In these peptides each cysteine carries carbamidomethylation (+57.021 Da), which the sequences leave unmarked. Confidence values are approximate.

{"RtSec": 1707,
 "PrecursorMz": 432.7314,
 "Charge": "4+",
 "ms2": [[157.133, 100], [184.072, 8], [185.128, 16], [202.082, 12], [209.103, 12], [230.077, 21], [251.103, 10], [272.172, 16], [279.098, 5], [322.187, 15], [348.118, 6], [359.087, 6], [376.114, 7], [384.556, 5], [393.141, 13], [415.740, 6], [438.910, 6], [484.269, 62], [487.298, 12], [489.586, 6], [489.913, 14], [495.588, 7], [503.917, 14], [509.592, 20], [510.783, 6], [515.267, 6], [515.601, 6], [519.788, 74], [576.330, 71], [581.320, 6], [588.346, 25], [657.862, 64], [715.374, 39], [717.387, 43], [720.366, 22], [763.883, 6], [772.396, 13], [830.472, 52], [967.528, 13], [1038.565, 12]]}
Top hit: AINDYLAHLETSKPR (99%)
Modified residues: none
Precursor error: -2.2 ppm
Share of listed intensity explained: 89%
Cleavages seen: 11 of 14
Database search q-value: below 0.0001
Precursor neutral mass: 1726.896 Da
Annotation: 157.133: a2+ | 185.128: b2+ | 202.082: int(ND-CO) | 209.103: int(AH) | 230.077: int(ND) | 251.103: int(DY-CO) | 272.172: y2+ | 279.098: int(DY) | 322.187: int(LAH) | 384.556: y10+++ | 393.141: int(NDY) | 415.740: y7++ | 438.910: y11+++ | 484.269: y8++ | 487.298: y4+ | 510.783: y9-H2O++ | 515.267: y13+++ | 515.601: y13+++ M+1 | 519.788: y9++ | 576.330: y10++ | 588.346: y5+ | 657.862: y11++ | 715.374: y12++ | 717.387: y6+ | 720.366: b13-NH3++ | 763.883: y13-NH3++ | 772.396: y13++ | 830.472: y7+ | 967.528: y8+ | 1038.565: y9+

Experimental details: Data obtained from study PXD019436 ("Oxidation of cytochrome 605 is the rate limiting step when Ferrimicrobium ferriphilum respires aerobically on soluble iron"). Species of origin: Ferrimicrobium acidiphilum DSM 19497. Sample details: strain: DSM 19497; material: cells. Proteins were subjected to digestion with trypsin. Instrument used: Orbitrap Fusion. Fragmentation used: HCD.